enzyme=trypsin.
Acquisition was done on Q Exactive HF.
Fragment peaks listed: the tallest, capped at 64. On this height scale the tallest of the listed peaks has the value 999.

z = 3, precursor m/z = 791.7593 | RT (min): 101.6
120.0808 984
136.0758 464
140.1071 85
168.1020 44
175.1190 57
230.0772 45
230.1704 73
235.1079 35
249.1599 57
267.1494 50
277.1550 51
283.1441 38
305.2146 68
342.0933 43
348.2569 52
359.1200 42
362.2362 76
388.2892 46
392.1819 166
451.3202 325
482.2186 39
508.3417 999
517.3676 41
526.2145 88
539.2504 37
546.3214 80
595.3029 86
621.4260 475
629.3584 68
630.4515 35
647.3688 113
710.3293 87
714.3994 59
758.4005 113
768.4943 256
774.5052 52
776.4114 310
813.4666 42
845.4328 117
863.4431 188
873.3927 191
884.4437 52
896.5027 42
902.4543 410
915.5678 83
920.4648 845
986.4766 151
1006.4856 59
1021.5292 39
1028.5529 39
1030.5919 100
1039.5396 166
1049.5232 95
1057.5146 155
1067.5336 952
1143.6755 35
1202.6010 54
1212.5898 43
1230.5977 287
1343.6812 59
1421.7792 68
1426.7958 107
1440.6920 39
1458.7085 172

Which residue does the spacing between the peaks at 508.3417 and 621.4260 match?
The step is 113.0843; leucine or isoleucine (L/I) has residue mass 113.0841 and matches it.

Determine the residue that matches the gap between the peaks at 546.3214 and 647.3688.
A residue mass of 101.0477, that of threonine (T), matches the observed gap of 101.0474.

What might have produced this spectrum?
[TMTpro]-GPSTESGFYLDFFLGK[TMTpro]
Match confidence: 99%
Could also be: -

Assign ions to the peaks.
451.3202 -> y1 +K[TMTpro], 508.3417 -> y2 +G, 621.4260 -> y3 +L, 768.4943 -> y4 +F, 915.5678 -> y5 +F, 1030.5919 -> y6 +D, 1143.6755 -> y7 +L, 362.2362 -> b1 +[TMTpro]-G, 546.3214 -> b3 +PS, 647.3688 -> b4 +T, 776.4114 -> b5 +E, 863.4431 -> b6 +S, 920.4648 -> b7 +G, 1067.5336 -> b8 +F, 1230.5977 -> b9 +Y, 1343.6812 -> b10 +L, 1458.7085 -> b11 +D, 629.3584 -> b4-H2O, 758.4005 -> b5-H2O, 845.4328 -> b6-H2O, 902.4543 -> b7-H2O, 1049.5232 -> b8-H2O, 1212.5898 -> b9-H2O, 1440.6920 -> b11-H2O, 1039.5396 -> a8, 1202.6010 -> a9, 249.1599 -> int(YL-CO), 277.1550 -> int(YL), 392.1819 -> int(YLD), 539.2504 -> int(FYLD), 120.0808 -> F immonium, 136.0758 -> Y immonium, 305.2146 -> whole tag

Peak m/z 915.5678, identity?
The ion at m/z 915.5678 is y5, corresponding to the last 5 residues (FFLGK), charge 1+.

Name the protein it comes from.
Threonine--tRNA ligase, mitochondrial (Tars2, Q68FW7), residues 159 to 174.

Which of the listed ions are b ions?
b1, b3, b4, b5, b6, b7, b8, b9, b10 and b11.